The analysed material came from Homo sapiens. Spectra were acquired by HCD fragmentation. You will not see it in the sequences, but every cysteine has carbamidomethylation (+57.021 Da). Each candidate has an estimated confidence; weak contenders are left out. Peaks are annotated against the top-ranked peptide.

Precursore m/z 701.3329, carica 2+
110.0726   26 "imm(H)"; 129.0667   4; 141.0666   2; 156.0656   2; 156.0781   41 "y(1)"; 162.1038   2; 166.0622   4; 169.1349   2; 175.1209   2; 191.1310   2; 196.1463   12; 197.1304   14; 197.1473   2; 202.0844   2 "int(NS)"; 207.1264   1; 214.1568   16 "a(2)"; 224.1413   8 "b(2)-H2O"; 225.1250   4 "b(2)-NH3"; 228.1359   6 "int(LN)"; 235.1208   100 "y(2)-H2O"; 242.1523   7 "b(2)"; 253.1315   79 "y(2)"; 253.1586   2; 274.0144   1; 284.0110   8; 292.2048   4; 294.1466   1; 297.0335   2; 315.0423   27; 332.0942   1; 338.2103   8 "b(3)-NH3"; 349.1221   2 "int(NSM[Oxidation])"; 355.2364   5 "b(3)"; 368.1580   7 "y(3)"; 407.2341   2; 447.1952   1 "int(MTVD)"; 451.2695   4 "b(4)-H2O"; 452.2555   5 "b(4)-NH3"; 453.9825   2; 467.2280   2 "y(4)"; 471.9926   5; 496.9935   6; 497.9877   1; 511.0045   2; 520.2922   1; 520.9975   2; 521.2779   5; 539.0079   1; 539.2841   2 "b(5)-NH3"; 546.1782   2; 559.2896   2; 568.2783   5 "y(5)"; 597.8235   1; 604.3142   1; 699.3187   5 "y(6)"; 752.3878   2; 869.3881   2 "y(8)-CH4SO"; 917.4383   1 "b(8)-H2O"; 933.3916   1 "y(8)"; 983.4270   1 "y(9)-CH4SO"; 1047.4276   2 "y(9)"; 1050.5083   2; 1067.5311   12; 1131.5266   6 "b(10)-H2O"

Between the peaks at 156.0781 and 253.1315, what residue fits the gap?
The peaks are 97.0534 apart, matching proline (P) with residue mass 97.0528.

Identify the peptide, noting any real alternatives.
- QLLNSM[Oxidation]MTVDPH - high, 98%

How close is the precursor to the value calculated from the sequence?
Calc. m/z 701.3287, error +6.0 ppm.